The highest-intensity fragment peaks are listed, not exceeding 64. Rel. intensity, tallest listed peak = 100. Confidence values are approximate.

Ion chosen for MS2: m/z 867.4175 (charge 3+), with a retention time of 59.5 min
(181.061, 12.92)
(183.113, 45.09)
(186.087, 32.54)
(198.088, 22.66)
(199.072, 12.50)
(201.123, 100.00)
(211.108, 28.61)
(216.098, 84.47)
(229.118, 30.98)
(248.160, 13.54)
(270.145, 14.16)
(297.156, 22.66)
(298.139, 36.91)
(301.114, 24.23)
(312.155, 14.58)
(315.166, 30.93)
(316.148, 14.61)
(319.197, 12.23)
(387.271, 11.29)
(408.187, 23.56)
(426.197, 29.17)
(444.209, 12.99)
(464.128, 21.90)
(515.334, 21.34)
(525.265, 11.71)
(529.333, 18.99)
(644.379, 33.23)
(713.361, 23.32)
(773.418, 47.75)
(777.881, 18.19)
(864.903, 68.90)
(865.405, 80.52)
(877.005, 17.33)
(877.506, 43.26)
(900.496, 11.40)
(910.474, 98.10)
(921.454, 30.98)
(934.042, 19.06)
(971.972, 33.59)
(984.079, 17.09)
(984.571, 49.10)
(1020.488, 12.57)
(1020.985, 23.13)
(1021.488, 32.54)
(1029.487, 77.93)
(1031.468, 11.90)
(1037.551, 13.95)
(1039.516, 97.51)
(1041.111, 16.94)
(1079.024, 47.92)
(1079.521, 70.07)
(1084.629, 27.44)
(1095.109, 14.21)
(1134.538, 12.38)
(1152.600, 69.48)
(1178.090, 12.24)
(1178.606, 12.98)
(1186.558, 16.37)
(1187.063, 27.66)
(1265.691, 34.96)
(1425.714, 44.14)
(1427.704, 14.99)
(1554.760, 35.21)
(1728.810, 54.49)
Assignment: EVSQVDTIC[Propionamide]EC[Carbamidomethyl]LLEHEEQVLR (fairly high, 90%)
Intensity explained: 76% | Backbone bonds with an ion: 17 of 20 | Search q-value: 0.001 | Source protein: Nuclear pore complex protein Nup133 (NUP133, Q8WUM0) | Position in protein: 692-712 | Measured neutral mass: 2599.231 Da | Residues the ladder does not order: E1-V2, V19-R21
Assignments: 198.088 (int. SQ-H2O), 201.123 (a_2), 211.108 (b_2-H2O), 216.098 (int. SQ), 229.118 (b_2), 297.156 (int. VSQ-H2O), 298.139 (b_3-H2O), 315.166 (int. VSQ), 316.148 (b_3), 387.271 (y_3), 426.197 (b_4-H2O), 444.209 (b_4), 464.128 (int. C[Propionamide]EC[Carbamidomethyl]), 515.334 (y_4), 525.265 (b_5-H2O), 644.379 (y_5), 713.361 (y_11²⁺), 773.418 (y_6), 777.881 (y_12²⁺), 864.903 (y_13²⁺), 865.405 (y_13²⁺+i), 910.474 (y_7), 921.454 (y_14²⁺), 971.972 (y_15²⁺), 1020.488 (y_16-H2O²⁺), 1020.985 (y_16-H2O²⁺+i), 1021.488 (y_16-H2O²⁺+2i), 1029.487 (y_16²⁺), 1039.516 (y_8), 1079.024 (y_17²⁺), 1079.521 (y_17²⁺+i), 1134.538 (y_18-NH3²⁺), 1152.600 (y_9), 1186.558 (y_19²⁺), 1187.063 (y_19²⁺+i), 1265.691 (y_10), 1425.714 (y_11), 1554.760 (y_12), 1728.810 (y_13)

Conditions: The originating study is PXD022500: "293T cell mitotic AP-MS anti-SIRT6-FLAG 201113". Sample source (organism): Homo sapiens. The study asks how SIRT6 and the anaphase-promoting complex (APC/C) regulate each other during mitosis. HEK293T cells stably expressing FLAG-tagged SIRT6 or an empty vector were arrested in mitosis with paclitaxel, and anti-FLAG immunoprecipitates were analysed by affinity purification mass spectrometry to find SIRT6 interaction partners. Sample details: strain: HEK293T; material: cells; treatment: paclitaxel (mitotic arrest); time: mitosis; medium: DMEM with 10% fetal bovine serum; extract: anti-FLAG immunoprecipitation, in-gel digest. The digesting enzyme was trypsin. For these measurements the instrument was Q Exactive HF and fragmentation was done by HCD.